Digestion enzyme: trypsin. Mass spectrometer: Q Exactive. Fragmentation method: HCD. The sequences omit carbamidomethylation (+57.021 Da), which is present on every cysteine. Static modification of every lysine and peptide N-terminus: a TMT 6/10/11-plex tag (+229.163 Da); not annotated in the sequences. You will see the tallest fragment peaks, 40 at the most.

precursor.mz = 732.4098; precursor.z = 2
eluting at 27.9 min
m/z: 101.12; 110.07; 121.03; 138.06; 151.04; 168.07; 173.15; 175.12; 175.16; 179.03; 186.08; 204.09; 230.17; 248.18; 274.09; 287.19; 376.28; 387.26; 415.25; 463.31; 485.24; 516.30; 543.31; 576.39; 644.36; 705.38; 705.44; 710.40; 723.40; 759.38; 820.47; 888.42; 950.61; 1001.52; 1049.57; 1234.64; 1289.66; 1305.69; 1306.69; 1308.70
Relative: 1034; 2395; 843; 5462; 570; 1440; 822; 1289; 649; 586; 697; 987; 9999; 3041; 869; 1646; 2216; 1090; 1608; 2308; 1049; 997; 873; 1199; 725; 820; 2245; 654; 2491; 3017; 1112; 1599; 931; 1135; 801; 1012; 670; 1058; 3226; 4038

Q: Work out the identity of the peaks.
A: tag ion at 230.17; b5 at 759.38; prec-H2O 2+ at 723.40; y2 at 463.31; y4 at 705.44; y1 at 376.28; b1 at 287.19; b2 at 415.25; b6 at 888.42; y3 at 576.39; b7 at 1001.52; y5 at 820.47; a2 at 387.26; b3 at 516.30; y7 at 1049.57; b4 at 644.36

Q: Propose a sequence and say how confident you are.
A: GQTQDEISK
Est. probability: 99%

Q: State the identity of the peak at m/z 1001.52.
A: At m/z 1001.52 the ion is b7, which denotes the first 7 residues (GQTQDEI), charge 1+.

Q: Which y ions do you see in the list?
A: y1, y2, y3, y4, y5 and y7.